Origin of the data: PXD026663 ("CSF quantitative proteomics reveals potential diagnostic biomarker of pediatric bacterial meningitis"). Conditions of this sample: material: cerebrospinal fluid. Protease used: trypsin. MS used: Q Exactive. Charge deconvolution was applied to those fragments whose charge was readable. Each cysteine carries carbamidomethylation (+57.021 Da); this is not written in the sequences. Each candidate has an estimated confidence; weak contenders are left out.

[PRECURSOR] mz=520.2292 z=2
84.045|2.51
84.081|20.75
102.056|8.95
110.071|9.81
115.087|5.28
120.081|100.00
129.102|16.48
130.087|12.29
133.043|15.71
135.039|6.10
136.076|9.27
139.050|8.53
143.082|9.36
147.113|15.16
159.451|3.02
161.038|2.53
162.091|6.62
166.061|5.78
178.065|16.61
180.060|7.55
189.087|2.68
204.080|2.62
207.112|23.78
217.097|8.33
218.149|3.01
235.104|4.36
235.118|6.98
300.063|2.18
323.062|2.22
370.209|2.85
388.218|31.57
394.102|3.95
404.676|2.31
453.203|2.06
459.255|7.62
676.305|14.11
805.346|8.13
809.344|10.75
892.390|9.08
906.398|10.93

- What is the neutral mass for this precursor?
  1038.444 Da [(m/z − 1.00728) × 2].

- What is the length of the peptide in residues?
  10 residues long.

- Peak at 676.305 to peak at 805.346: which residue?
  Here the gap is 129.041, a match for glutamate (E) with its residue mass of 129.043.

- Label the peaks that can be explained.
  147.113 → y1
388.218 → y4
459.255 → y5
676.305 → y7
805.346 → y8
892.390 → y9
235.104 → b2
129.102 → y1-H2O
130.087 → y1-NH3
370.209 → y4-H2O
217.097 → b2-H2O
207.112 → a2
84.045 → imm. E-H2O
84.081 → imm. K-NH3
102.056 → imm. E
120.081 → imm. F
133.043 → imm. C(cam)

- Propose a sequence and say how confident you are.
  FSEGCAPGSK
Chance of being right: 99%

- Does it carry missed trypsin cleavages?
  No missed cleavages.

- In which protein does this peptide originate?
  Serotransferrin (TF, P02787), residues 499 to 508.